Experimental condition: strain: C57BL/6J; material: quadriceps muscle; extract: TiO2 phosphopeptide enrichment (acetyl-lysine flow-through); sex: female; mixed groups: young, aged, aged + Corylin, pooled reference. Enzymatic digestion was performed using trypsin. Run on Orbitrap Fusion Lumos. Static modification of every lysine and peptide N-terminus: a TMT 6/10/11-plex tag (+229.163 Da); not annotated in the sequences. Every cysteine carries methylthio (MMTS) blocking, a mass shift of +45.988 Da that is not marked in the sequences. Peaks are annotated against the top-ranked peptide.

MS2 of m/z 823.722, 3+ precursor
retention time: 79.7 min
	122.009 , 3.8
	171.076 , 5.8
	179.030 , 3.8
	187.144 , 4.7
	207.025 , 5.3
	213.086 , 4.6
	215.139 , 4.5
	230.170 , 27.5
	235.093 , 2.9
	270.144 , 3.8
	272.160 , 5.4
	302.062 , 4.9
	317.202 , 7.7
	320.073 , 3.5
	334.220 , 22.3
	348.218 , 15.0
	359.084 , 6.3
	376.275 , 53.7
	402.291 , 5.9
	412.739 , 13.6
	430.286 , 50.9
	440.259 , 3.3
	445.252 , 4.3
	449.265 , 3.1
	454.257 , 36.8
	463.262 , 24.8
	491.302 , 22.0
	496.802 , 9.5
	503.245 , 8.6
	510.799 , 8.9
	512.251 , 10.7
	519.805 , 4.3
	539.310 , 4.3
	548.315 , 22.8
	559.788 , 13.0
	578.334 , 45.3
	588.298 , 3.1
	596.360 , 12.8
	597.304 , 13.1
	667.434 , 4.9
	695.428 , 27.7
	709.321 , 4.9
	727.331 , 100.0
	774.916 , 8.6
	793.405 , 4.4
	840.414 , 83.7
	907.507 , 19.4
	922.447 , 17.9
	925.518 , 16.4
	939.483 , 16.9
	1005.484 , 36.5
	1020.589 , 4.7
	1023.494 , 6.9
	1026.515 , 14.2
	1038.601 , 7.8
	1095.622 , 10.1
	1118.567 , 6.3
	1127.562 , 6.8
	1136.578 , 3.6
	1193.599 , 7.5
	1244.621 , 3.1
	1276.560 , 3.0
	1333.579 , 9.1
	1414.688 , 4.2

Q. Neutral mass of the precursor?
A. 2468.144 Da = 3 × (m/z − 1.00728).

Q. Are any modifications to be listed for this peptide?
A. Yes, record phosphorylation on S4.

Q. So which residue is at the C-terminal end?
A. The residue is lysine (K).

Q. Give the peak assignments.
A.
376.275 y1
491.302 y2
578.334 y3
727.331 y4
840.414 y5
939.483 y6
1026.515 y7
1127.562 y8
1276.560 y9
1333.579 y10
317.202 b1
430.286 b2
793.405 b5
922.447 b6
1023.494 b7
1136.578 b8
1193.599 b9
709.321 y4-H2O
596.360 b4-H3PO4
695.428 b5-H3PO4
925.518 b7-H3PO4
1005.484 b7-H2O
1038.601 b8-H3PO4
1118.567 b8-H2O
1095.622 b9-H3PO4
1244.621 b10-H3PO4
402.291 a2
179.030 internal GC-CO
187.144 internal TL-CO
207.025 internal GC
215.139 internal TL
272.160 internal TLG
230.170 intact tag

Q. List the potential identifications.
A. SLPS(ph)VETLGCTSVICSDK (0.99)